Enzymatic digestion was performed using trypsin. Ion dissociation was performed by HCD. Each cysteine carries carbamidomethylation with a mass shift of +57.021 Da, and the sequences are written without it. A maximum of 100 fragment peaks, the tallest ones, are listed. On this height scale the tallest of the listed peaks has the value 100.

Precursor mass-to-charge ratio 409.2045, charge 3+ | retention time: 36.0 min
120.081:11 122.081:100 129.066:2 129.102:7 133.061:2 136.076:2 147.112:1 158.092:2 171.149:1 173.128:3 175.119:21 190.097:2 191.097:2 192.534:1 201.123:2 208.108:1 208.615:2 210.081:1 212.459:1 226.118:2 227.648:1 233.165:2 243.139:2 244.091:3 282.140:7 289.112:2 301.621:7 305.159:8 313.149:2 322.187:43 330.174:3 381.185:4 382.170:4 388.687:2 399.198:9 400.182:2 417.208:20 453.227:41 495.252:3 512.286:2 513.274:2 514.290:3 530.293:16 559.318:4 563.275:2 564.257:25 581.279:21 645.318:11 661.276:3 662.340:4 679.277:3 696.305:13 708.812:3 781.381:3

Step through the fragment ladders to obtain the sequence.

The precursor, m/z 409.2045 with charge state 3+, has neutral mass 1224.592 Da.

Stepping through the y ions from the C-terminus, beginning from water plus a proton (19.018):
y1 175.119: +156.101 = R
y2 322.187: +147.068 = F
y3 453.227: +131.040 = M
From the last y ion to the intact peptide (MH+): 772.37 = residues not identified by this step

b fragments, read from the N-terminus, starting with one proton (1.007):
b? 330.174: +329.167 = residues not identified by this step
b? 417.208: +87.034 = S
b? 530.293: +113.085 = L/I
b? 645.318: +115.025 = D

Joining the ladders at b 645.318 and y 453.227: 128.06 = Q

Reading, N- to C-terminus: [329.167]SLDQMFR (unresolved stretches are given as masses). Mass does not tell L from I, so L stands for either.

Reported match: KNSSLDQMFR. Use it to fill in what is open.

329.167 Da is KNS, whose residues add up to 329.170.
Whole peptide: calculated 1224.592 Da, measured 1224.592.

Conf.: 99%
Fragment assignments: immonium F 120.081, y1-NH3 158.092, internal SL-CO 173.128, y1 175.119, internal SL 201.123, b2-NH3 226.118, internal DQ 244.091, internal NSS 289.112, y2-NH3 305.159, b3-NH3 313.149, y2 322.187, b3 330.174, b4-H2O 399.198, b4-NH3 400.182, b4 417.208, y3 453.227, b5-H2O 512.286, b5 530.293, y4-H2O 563.275, y4-NH3 564.257, b6 645.318